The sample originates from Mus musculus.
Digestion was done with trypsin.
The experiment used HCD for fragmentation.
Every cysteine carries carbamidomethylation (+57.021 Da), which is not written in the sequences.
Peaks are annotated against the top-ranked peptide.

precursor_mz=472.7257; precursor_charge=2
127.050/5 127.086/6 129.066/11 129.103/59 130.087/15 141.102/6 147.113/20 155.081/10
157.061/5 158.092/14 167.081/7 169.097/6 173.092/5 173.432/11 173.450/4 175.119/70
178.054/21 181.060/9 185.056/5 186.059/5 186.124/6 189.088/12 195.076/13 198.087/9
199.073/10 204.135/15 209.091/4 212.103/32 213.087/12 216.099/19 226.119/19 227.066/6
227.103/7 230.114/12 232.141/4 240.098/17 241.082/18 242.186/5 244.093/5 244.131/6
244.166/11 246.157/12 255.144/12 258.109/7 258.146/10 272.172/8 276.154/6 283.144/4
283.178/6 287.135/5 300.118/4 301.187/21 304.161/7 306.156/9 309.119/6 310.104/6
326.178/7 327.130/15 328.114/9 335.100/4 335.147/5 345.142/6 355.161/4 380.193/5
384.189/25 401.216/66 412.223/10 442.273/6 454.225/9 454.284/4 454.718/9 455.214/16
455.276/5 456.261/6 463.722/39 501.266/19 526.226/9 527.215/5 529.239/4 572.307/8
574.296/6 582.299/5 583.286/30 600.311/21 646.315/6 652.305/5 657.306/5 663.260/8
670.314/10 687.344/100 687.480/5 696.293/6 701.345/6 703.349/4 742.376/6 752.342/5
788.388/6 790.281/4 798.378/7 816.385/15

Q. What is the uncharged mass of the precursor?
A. First m/z − 1.00728, then × 2: 943.437 Da.

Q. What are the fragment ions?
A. y1 175.12; y2 304.16; y3 401.22; y5 600.31; y6 687.34; y7 816.39; b2 258.11; b3 345.14; y1-17 158.09; y2-17 287.14; y3-17 384.19; y5-18 582.30; y5-17 583.29; y6-17 670.31; y7-18 798.38; b2-18 240.10; b2-17 241.08; b3-18 327.13; b3-17 328.11; b5-18 526.23; b5-17 527.22; a2 230.11; precursor-18^2 463.72; internal AP-28 141.10; internal AP 169.10; internal SQ-18 198.09; internal PE-18 209.09; internal SQ 216.10; internal PE 227.10

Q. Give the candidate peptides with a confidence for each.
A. QESQAPER (99%)

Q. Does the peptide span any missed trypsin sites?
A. No site was missed.

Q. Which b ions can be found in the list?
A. b2 and b3.

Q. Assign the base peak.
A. Ion y6 is the peak at m/z 687.344: the last 6 residues (SQAPER), charge 1+.